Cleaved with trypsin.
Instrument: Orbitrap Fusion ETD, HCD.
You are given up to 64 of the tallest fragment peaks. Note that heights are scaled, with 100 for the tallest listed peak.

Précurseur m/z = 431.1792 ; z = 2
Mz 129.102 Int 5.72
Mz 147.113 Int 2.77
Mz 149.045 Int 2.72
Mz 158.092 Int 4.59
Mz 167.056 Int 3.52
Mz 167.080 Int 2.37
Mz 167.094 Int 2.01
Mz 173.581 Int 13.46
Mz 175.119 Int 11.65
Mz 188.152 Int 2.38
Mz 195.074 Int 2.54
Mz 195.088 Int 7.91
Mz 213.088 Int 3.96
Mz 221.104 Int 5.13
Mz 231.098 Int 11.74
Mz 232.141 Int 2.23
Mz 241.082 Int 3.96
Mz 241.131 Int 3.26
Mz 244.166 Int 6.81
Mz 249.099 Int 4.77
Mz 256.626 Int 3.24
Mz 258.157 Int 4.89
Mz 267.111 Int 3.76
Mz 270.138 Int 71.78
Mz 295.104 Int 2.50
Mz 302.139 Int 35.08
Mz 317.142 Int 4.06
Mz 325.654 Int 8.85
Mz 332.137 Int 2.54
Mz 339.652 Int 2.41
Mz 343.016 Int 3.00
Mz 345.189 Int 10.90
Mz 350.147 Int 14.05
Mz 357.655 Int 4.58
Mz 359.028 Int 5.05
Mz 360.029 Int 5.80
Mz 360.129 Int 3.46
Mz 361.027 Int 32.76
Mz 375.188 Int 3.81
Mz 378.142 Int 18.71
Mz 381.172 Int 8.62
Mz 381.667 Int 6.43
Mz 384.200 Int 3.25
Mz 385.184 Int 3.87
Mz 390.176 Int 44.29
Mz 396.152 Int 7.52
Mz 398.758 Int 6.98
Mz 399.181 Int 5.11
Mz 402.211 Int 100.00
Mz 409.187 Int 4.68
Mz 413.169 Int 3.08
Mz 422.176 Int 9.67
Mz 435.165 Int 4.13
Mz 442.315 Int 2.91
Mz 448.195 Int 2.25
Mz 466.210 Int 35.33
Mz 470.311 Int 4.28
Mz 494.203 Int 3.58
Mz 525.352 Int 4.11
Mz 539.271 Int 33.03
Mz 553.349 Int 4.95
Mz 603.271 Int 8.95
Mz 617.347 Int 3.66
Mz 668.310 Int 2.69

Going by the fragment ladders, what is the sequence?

The precursor's neutral mass is 860.344 Da, given m/z 431.1792 and charge 2+.

y ladder (C-terminus first), start = water + proton (19.018):
y1 175.119: +156.101 = R
y3 409.187: +234.068 = a gap, perhaps M(+15.99) + S
y4 466.210: +57.023 = G
y5 603.271: +137.061 = H
How far from the last y ion to MH+? 258.08 = tentatively E + E

Together the steps give [gap 258.08]HG[gap 234.068]R, with each open stretch written as its mass.

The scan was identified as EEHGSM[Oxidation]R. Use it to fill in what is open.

258.08 = EE (calculated 258.085)
234.068 = SM[Oxidation] (calculated 234.067)
Its calculated mass is 860.345 Da, and the precursor gives 860.344.

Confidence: 0.95
Fragment ions:
158.092 → y1-NH3
175.119 → y1
231.098 → a2
241.082 → b2-H2O
258.157 → y2-CH4SO
270.138 → y5-CH4SO²⁺
302.139 → y5²⁺
345.189 → y3-CH4SO
357.655 → y6-H2O²⁺
378.142 → b3-H2O
396.152 → b3
399.181 → precursor-CH4SO²⁺
402.211 → y4-CH4SO
409.187 → y3
422.176 → precursor-H2O²⁺
435.165 → b4-H2O
448.195 → y4-H2O
466.210 → y4
539.271 → y5-CH4SO
603.271 → y5
668.310 → y6-CH4SO